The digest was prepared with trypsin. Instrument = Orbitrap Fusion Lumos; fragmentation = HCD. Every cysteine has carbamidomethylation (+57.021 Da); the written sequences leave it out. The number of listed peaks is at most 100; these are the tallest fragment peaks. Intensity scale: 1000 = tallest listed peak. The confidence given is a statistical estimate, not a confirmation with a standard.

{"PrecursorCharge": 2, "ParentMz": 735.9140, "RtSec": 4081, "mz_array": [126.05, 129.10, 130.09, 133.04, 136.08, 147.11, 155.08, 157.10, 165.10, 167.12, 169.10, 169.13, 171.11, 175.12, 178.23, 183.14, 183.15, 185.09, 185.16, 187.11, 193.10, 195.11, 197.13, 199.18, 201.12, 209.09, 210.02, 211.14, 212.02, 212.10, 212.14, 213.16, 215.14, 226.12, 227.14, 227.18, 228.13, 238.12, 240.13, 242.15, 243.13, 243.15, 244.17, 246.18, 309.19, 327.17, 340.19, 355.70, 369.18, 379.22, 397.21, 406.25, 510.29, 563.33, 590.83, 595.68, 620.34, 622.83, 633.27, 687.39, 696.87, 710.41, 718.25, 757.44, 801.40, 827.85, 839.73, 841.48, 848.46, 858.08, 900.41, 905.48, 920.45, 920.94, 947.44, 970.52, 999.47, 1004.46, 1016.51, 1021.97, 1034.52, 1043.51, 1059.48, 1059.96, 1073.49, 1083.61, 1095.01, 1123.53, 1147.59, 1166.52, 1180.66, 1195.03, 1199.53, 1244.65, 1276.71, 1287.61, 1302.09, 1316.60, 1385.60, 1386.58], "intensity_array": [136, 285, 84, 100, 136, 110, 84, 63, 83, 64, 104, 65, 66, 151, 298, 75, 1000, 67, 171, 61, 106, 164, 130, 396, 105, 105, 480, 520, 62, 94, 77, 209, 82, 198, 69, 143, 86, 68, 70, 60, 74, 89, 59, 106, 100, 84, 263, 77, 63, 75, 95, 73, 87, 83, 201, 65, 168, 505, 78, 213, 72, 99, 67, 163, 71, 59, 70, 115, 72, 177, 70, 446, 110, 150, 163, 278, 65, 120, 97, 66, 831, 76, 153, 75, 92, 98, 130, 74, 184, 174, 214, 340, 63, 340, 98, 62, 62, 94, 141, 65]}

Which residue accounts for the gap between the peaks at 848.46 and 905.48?
A gap of 57.02 fits glycine (G), residue mass 57.02.

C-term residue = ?
Lysine [K].

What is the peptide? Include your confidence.
IIPIEGLDM[Oxidation]QVVK (0.99)

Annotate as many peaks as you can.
[(129.10, "y1-H2O"), (130.09, "y1-NH3"), (147.11, "y1"), (199.18, "a2"), (227.18, "b2"), (246.18, "y2"), (340.19, "internal PIE"), (397.21, "internal PIEG"), (510.29, "internal PIEGL"), (590.83, "y11-CH4SO++"), (620.34, "y5"), (622.83, "y11++"), (841.48, "y8-CH4SO"), (848.46, "y7"), (905.48, "y8"), (970.52, "y9-CH4SO"), (1016.51, "y9-H2O"), (1034.52, "y9"), (1083.61, "y10-CH4SO"), (1147.59, "y10"), (1180.66, "y11-CH4SO"), (1244.65, "y11")]

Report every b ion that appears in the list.
b2.

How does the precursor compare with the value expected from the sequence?
Taking 735.9155 as the calculated m/z, the error equals -2.0 ppm.

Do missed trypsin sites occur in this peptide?
None.